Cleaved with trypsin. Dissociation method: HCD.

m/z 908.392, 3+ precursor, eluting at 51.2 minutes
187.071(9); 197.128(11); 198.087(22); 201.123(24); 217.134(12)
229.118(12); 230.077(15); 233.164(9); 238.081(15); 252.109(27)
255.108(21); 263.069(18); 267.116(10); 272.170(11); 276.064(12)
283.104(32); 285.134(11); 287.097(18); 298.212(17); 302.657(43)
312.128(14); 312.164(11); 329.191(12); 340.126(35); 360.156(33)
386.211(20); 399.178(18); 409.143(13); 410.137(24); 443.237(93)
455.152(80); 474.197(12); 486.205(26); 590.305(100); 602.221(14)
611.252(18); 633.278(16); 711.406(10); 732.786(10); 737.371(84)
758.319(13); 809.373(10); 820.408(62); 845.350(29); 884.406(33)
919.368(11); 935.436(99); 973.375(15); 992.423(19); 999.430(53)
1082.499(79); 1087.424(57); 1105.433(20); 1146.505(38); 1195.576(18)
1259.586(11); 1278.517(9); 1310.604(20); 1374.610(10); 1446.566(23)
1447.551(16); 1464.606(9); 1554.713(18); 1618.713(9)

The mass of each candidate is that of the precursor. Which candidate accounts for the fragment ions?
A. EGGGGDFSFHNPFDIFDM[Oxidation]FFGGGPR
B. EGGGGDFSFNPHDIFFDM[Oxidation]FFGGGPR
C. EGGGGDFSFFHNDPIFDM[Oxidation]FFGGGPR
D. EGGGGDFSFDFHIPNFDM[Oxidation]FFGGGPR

Chosen: A (EGGGGDFSFHNPFDIFDM[Oxidation]FFGGGPR).

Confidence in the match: 0.99
Labelled peaks: y2 at 272.170 | y3 at 329.191 | y4 at 386.211 | y5 at 443.237 | y6 at 590.305 | y7 at 737.371 | y8 at 884.406 | y9 at 999.430 | y10 at 1146.505 | y11 at 1259.586 | y12 at 1374.610 | y14 at 1618.713 | y16 2+ at 935.436 | b2 at 187.071 | b11 at 1105.433 | b14 at 1464.606 | b14 2+ at 732.786 | y3-NH3 at 312.164 | y8-CH4SO at 820.408 | y10-CH4SO at 1082.499 | b4-H2O at 283.104 | b5-H2O at 340.126 | b6-H2O at 455.152 | b7-H2O at 602.221 | b10-H2O at 973.375 | b11-H2O at 1087.424 | b14-H2O at 1446.566 | b14-NH3 at 1447.551 | DI-CO internal at 201.123 | DI internal at 229.118 | GGD internal at 230.077 | HN internal at 252.109 | DM[Oxidation] internal at 263.069 | FH internal at 285.134 | GGGD internal at 287.097 | PFD internal at 360.156 | FHN internal at 399.178 | FDM[Oxidation] internal at 410.137 | NPFD internal at 474.197 | SFHN internal at 486.205